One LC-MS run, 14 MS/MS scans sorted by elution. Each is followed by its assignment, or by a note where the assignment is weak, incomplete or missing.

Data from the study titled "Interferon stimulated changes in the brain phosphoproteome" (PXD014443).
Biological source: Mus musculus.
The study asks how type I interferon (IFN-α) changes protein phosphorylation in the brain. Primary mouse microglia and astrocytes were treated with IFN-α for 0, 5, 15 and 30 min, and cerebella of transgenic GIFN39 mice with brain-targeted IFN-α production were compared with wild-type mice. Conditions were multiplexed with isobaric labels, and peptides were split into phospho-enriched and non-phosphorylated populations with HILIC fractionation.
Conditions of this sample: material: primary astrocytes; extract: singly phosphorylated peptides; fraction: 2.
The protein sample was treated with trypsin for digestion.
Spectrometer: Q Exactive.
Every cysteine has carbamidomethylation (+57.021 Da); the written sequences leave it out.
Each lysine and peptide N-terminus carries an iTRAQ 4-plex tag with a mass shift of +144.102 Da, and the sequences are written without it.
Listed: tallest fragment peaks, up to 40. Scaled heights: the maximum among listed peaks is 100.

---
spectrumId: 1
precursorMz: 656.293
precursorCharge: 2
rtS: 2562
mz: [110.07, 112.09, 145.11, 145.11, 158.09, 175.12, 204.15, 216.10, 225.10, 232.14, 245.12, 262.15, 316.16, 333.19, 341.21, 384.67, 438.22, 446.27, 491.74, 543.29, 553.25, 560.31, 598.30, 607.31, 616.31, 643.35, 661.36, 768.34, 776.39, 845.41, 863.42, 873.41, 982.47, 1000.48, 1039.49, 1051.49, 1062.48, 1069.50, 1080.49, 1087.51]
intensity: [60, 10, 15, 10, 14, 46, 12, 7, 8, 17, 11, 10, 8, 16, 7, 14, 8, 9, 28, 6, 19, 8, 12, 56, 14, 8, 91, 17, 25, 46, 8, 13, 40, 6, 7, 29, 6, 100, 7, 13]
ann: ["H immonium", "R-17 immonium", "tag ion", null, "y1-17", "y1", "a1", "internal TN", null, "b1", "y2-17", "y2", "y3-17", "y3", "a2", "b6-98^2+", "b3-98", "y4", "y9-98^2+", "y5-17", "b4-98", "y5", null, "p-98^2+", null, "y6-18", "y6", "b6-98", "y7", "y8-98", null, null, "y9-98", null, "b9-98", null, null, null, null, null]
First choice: SHS[+79.9663]DTNIASR
Confidence in the match: 98%

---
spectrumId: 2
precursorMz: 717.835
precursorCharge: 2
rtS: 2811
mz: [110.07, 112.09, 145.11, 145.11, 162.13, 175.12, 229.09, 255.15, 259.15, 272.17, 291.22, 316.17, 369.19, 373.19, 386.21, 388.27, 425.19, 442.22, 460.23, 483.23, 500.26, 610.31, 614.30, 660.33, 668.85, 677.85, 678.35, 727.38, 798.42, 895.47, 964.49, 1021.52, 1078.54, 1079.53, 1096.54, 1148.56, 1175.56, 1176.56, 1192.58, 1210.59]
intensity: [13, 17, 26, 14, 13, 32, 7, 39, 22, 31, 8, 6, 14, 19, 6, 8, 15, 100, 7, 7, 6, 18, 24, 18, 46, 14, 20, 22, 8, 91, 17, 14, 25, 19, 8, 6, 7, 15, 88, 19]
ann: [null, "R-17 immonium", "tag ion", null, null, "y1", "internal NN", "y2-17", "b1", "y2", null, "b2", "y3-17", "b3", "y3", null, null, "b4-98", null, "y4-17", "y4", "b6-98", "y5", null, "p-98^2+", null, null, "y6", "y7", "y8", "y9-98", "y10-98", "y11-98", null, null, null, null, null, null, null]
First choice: NGGS[+79.9663]PALNNNPR
Confidence in the match: 99%

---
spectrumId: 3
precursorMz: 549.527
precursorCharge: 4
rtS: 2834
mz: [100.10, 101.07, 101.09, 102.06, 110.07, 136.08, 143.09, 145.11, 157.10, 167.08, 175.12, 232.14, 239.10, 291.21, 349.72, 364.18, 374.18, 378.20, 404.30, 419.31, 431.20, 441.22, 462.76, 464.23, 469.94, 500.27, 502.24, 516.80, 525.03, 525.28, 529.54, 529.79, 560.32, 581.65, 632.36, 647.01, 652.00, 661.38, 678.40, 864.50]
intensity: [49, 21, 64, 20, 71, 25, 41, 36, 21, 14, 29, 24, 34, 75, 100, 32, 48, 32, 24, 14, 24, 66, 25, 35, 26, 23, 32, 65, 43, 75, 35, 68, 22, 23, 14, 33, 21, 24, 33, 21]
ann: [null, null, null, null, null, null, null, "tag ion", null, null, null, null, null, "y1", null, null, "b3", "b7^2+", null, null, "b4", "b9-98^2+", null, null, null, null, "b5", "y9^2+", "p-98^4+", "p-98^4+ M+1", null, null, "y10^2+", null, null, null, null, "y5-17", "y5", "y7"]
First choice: GGDGAPRGS[+79.9663]PSPASVSSGRK
Confidence in the match: 98%

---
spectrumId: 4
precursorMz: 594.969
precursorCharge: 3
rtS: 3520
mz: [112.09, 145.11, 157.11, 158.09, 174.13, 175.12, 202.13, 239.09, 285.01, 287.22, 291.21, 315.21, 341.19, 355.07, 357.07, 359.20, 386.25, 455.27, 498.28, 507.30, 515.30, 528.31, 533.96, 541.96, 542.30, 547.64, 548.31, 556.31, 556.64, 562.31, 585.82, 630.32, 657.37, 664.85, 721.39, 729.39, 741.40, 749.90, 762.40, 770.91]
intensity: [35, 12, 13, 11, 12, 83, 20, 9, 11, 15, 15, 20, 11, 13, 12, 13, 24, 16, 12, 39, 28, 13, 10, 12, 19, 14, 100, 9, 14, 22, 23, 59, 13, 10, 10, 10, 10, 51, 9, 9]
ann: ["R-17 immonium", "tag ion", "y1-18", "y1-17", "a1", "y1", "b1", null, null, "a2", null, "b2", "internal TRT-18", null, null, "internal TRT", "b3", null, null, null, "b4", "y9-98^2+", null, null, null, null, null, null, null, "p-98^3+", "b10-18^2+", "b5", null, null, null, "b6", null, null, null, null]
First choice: GLAEDVTRTTPS[+79.9663]RR
Confidence in the match: 45%
Other contenders: GLAEDVTRTT[+79.9663]PSRR - 30%; GLAEDVT[+79.9663]RTTPSRR - 15%; GLAEDVTRT[+79.9663]TPSRR - 5%

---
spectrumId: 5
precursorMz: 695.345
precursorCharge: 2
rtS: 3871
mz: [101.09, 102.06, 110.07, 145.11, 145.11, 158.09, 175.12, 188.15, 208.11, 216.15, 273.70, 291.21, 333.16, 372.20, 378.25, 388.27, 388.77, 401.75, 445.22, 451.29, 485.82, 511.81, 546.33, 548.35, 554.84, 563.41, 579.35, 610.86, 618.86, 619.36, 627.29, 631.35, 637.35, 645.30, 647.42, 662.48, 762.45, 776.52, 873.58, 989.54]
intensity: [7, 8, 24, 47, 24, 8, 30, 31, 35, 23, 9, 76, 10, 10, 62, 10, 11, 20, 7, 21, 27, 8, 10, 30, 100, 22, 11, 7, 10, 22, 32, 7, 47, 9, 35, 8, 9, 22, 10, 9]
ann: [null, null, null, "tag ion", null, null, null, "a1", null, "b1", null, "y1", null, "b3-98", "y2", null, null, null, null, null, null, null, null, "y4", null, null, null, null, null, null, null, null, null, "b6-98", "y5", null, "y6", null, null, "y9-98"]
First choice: ASS[+79.9663]SADVGISK
Confidence in the match: 65%
Other contenders: ASSS[+79.9663]ADVGISK - 20%; AS[+79.9663]SSADVGISK - 15%

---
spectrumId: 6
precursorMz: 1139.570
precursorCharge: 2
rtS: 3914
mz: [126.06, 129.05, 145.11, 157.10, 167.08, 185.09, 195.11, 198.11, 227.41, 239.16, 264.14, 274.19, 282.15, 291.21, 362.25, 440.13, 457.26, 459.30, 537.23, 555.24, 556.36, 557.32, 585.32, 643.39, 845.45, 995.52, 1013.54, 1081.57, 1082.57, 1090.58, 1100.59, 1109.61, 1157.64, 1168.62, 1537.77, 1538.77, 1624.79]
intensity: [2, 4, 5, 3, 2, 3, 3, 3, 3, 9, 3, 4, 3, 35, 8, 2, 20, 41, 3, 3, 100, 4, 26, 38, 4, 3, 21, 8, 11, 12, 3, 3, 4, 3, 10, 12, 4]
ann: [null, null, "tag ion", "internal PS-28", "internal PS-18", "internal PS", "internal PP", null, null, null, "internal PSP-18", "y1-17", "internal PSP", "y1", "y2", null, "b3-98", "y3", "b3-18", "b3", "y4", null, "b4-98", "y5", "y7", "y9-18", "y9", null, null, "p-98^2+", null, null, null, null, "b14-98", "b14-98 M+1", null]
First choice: RSS[+79.9663]QPSPTTVPASDSPPAK
Confidence in the match: 65%
Other contenders: RS[+79.9663]SQPSPTTVPASDSPPAK - 30%

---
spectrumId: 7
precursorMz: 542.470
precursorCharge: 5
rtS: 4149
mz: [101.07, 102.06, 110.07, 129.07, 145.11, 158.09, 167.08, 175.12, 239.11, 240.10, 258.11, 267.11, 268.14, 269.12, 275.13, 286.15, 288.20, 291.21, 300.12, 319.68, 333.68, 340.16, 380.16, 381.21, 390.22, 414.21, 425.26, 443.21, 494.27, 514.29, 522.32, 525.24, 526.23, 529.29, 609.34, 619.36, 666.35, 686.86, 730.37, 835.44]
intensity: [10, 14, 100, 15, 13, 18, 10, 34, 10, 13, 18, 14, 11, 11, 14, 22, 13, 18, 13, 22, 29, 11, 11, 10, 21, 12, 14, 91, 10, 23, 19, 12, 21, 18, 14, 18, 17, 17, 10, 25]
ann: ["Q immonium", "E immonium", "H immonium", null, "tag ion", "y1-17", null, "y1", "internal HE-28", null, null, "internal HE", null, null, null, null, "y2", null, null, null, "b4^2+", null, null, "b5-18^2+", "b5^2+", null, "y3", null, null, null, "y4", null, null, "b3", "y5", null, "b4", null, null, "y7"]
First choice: QQQHLLQS[+79.9663]PVSHHEPESPHLR
Confidence in the match: 60%
Other contenders: QQQHLLQSPVS[+79.9663]HHEPESPHLR - 30%

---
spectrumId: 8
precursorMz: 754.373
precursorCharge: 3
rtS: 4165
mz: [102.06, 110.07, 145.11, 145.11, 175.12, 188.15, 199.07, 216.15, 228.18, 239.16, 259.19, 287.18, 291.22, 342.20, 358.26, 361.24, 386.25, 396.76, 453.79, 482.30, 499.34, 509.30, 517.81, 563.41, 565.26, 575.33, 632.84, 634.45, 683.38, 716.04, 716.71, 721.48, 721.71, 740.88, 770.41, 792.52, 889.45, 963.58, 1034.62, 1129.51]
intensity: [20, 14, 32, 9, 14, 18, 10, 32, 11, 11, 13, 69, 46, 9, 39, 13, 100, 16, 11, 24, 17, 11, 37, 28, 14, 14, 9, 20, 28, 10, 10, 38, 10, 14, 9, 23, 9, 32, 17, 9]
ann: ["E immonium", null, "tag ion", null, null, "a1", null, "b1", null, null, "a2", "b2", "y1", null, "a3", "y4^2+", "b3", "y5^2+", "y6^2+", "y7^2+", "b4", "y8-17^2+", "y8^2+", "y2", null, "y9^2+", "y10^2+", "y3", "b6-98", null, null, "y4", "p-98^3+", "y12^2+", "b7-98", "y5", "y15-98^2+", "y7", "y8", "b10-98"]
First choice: AAVLS[+79.9663]DSEDDAGNASAKK
Confidence in the match: 98%

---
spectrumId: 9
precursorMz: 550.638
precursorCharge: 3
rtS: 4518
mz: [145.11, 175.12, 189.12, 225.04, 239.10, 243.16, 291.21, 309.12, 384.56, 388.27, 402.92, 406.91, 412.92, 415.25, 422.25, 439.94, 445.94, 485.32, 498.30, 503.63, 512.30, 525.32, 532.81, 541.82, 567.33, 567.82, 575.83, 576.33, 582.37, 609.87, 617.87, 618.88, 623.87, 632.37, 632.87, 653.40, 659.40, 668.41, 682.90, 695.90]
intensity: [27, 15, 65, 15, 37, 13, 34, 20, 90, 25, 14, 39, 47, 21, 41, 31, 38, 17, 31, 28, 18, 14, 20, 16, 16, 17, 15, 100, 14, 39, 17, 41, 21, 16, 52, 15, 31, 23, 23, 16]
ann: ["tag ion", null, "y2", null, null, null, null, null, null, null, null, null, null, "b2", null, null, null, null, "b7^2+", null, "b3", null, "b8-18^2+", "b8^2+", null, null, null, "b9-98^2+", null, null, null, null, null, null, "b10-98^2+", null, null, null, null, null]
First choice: RNPPGGKSS[+79.9663]LVLG
Confidence in the match: 55%
Other contenders: RNPPGGKS[+79.9663]SLVLG - 40%

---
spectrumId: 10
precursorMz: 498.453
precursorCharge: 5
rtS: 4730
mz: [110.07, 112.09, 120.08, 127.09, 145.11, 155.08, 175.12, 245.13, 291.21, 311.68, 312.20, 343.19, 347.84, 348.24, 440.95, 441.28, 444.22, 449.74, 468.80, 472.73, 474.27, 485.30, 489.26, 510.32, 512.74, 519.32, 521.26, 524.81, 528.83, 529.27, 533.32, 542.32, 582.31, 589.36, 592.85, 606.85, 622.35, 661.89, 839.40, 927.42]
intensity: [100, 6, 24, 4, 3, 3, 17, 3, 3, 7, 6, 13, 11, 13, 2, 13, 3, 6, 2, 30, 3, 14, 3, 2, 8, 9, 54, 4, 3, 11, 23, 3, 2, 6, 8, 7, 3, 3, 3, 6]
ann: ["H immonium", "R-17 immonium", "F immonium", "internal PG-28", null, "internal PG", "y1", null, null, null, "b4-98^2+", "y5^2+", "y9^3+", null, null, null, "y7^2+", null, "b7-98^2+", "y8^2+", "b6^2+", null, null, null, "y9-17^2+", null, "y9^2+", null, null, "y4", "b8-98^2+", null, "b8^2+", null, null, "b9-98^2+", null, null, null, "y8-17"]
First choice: RRPS[+79.9663]LLSEFHPGSDRPQER
Confidence in the match: 98%

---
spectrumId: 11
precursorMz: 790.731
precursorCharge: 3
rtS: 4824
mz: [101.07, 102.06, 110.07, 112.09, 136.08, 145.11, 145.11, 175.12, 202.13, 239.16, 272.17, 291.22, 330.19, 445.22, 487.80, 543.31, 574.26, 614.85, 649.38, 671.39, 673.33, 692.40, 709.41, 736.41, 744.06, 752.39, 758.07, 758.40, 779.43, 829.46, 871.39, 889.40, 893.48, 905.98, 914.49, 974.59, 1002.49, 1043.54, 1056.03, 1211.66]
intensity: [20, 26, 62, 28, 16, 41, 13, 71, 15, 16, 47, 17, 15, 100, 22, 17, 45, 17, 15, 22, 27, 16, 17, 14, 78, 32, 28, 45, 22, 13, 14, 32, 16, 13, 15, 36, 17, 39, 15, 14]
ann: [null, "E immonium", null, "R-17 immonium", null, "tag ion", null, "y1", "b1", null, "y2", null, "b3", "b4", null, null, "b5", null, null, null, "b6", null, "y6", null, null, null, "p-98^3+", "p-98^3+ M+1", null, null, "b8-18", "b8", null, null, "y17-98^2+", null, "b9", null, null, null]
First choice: GAGDEVSELPAPARS[+79.9663]PPRSPR
Confidence in the match: 65%
Other contenders: GAGDEVSELPAPARSPPRS[+79.9663]PR - 30%

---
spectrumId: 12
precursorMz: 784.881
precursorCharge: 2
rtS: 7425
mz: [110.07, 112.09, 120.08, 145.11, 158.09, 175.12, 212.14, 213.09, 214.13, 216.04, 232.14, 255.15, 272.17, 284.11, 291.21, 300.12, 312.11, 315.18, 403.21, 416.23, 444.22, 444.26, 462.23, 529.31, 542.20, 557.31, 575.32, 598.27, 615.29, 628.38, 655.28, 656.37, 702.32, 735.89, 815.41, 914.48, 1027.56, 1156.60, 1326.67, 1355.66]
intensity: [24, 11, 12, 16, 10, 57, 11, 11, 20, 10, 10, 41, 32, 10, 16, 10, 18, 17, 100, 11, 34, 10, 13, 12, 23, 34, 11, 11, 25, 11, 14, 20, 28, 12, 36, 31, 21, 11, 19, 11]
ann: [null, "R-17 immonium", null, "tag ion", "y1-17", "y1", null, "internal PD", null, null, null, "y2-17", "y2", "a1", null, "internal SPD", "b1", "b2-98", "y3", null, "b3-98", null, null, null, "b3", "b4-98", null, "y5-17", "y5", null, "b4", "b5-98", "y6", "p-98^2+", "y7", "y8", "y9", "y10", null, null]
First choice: S[+79.9663]TELVLSPDMPR
Confidence in the match: 65%
Other contenders: ST[+79.9663]ELVLSPDMPR - 35%

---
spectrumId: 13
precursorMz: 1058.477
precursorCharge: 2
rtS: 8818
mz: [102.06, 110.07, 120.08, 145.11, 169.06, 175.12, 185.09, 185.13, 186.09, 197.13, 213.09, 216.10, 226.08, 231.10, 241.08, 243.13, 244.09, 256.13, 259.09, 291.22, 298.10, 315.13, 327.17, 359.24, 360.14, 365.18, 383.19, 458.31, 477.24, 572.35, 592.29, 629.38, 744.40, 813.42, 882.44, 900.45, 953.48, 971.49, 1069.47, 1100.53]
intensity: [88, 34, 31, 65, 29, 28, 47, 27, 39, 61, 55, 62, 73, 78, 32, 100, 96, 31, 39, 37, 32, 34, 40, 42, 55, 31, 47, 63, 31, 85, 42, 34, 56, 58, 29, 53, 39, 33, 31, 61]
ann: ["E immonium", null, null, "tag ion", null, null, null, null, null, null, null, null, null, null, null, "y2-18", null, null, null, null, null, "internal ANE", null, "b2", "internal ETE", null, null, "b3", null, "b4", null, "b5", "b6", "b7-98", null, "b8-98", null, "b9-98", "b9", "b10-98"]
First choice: ITVNGDS[+79.9663]SAETEELANEI
Confidence in the match: 80%
Other contenders: ITVNGDSS[+79.9663]AETEELANEI - 15%

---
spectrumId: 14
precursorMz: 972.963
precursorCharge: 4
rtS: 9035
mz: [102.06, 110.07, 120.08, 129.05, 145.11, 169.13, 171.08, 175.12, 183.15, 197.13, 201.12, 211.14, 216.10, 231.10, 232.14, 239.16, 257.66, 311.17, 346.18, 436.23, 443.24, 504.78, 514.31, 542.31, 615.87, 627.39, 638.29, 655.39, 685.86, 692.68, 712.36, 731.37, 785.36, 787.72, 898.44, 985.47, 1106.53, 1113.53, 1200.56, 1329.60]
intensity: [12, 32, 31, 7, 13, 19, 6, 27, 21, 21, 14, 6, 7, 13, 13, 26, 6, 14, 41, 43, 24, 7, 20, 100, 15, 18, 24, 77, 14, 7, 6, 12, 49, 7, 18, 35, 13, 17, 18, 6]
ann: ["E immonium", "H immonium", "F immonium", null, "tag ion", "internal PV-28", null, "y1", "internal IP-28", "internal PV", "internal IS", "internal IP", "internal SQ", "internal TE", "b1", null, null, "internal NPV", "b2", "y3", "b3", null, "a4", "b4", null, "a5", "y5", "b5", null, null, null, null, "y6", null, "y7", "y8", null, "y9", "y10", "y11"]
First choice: SNPVIPISSSNHSARS[+79.9663]PFEGAVTESQSLFSDNFR
Confidence in the match: 35%
Other contenders: SNPVIPIS[+79.9663]SSNHSARSPFEGAVTESQSLFSDNFR - 15%; SNPVIPISS[+79.9663]SNHSARSPFEGAVTESQSLFSDNFR - 10%; SNPVIPISSS[+79.9663]NHSARSPFEGAVTESQSLFSDNFR - 10%; none of these - 30%